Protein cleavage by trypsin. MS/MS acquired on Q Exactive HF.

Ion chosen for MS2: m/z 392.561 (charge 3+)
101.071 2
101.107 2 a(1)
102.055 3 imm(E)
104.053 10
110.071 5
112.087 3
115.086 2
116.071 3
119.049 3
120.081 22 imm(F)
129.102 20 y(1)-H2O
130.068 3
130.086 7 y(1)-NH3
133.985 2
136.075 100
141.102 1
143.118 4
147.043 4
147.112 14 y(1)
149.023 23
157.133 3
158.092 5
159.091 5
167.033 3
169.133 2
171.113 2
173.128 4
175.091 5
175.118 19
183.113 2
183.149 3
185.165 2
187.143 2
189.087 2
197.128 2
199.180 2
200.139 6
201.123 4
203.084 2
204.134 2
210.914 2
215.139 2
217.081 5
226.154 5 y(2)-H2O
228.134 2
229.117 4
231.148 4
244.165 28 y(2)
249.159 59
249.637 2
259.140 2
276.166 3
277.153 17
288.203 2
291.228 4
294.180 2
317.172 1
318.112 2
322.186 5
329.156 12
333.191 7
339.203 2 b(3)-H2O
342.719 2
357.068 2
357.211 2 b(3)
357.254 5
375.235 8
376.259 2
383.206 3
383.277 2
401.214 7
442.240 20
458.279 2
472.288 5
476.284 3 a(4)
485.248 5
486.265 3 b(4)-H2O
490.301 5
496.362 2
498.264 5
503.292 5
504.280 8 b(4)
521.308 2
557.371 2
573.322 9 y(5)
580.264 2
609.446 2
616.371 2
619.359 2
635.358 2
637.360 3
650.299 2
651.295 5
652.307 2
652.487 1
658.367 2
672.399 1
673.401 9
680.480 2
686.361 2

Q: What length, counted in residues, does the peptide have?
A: It contains 10 residues.

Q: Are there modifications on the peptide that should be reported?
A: No.

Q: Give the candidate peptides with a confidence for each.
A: KVEFVSELPK
Match confidence: firm, 99%
Other possibilities: none in contention

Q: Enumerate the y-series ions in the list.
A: y1, y2 and y5.

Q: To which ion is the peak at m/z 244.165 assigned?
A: What appears at m/z 244.165 is y(2), namely the last 2 residues (PK), charge 1+.

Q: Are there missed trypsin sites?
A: 1 found, after K1.

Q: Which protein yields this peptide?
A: Acyl-coenzyme A synthetase ACSM1, mitochondrial (Acsm1, Q91VA0), residues 545 to 554.